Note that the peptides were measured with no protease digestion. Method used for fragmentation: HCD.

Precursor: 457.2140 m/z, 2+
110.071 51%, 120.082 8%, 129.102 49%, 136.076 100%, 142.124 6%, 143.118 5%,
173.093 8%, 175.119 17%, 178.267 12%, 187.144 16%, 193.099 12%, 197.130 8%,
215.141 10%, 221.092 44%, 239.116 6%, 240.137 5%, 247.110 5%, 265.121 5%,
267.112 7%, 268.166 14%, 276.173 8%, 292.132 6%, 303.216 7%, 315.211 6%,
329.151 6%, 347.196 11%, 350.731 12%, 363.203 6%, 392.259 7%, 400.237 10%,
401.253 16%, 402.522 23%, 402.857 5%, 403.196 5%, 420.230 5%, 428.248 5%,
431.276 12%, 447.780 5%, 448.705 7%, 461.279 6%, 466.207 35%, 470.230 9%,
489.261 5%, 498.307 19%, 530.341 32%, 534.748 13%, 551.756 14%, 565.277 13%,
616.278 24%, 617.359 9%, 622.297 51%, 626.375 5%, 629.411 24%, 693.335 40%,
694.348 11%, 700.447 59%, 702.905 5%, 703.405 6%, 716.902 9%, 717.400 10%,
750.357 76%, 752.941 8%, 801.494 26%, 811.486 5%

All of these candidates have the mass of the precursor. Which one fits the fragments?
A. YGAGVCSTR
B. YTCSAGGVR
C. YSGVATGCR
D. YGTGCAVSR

A (YGAGVCSTR).

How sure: 0.99
Labelled peaks: 136.076 [imm Y], 750.357 [y8], 622.297 [y6], 221.092 [b2], 693.335 [y7], 466.207 [y4], 175.119 [y1], 565.277 [y5], 193.099 [a2], 448.705 [parent-17^2+], 292.132 [b3], 363.203 [y3]